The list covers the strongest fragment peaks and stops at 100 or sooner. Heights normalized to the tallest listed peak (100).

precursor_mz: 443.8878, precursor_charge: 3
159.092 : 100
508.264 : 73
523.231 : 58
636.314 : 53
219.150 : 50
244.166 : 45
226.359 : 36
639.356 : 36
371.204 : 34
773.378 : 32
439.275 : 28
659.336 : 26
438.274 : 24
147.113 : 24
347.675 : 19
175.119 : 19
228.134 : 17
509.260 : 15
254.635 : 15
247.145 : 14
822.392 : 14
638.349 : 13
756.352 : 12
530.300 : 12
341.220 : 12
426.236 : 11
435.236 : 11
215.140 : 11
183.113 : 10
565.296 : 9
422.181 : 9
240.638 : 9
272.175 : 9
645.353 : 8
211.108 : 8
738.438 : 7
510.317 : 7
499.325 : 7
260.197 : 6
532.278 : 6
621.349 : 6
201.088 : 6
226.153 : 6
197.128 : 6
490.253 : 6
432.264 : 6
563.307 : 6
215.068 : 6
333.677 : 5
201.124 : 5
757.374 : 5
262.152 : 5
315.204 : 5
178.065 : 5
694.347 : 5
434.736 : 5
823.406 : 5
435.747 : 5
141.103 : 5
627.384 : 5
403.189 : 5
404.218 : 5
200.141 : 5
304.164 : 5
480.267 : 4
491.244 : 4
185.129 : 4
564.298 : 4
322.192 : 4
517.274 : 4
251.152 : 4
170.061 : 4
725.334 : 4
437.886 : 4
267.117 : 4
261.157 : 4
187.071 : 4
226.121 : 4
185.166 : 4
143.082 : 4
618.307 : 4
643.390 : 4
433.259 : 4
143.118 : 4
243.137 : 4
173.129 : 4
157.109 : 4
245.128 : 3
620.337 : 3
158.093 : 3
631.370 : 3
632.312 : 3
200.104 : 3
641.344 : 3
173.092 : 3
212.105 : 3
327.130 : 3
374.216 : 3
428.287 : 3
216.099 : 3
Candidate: RVN[+0.9840]HWLTC[+57.0215]SR
Estimated probability: 98%
Monoisotopic mass: 1328.6408 Da
Bonds covered: 7 of 9
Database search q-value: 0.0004
Source protein: Unconventional myosin-VI (MYO6, Q9UM54)
Position in protein: 783-792
Precursor neutral mass: 1328.642 Da
Stretches of unproven order: R1-N3
Fragment assignments:
mz,ion
175.119,y1
262.152,y2
422.181,y3
523.231,y4
636.314,y5
822.392,y6
371.204,b3
508.264,b4
254.635,b4++
694.347,b5
347.675,b5++
404.218,b6++
157.109,y1-H2O
158.093,y1-NH3
245.128,y2-NH3
618.307,y5-H2O
403.189,y6-NH3++
490.253,b4-H2O
480.267,a4
437.886,precursor-H2O+++
159.092,imm. W

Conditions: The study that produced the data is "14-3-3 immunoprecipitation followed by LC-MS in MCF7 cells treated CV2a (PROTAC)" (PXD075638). This sample is of Homo sapiens origin. Recorded for this sample: strain: MCF7; material: cells; extract: pan-14-3-3 immunoprecipitation. The proteins had been digested by trypsin. Recorded with HCD fragmentation (instrument: Orbitrap Exploris 480).